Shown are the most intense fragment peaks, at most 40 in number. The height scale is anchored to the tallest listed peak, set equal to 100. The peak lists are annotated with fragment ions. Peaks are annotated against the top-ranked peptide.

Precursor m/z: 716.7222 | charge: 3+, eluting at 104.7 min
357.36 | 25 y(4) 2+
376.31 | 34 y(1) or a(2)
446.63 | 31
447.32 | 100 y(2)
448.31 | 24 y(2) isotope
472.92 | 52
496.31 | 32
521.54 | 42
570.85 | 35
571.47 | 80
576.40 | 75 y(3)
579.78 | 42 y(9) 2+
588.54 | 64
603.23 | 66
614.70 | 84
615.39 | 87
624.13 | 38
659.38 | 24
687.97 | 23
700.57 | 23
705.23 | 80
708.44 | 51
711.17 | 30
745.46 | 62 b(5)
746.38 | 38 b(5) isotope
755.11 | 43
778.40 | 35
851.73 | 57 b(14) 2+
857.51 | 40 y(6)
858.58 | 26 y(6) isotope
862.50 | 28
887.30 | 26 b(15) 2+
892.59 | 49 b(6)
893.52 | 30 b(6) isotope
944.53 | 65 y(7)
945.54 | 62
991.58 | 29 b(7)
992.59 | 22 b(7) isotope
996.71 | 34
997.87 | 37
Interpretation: [TMT6plex]-SSPLMFVNVSGSHEAK[TMT6plex], probability 99%
Chemical formula: C89[13C]8H156N22[15N]2O28S
Theoretical neutral mass: 2147.1451 Da
Precursor mass error: -0.1 ppm
Matched intensity: 41%
Backbone bonds with an ion: 9 of 15
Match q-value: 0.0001
Organism: Homo sapiens
Residues whose order the peaks leave open: S1-M5, N8-V9, G11-S12

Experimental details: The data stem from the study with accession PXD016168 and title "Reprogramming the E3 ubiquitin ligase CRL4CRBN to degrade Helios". The sample comes from Homo sapiens. The enzyme used for digestion was trypsin. The spectra come from Orbitrap Fusion Lumos, and fragmentation was by CID. The fragment scans are low resolution (about ±0.5 m/z).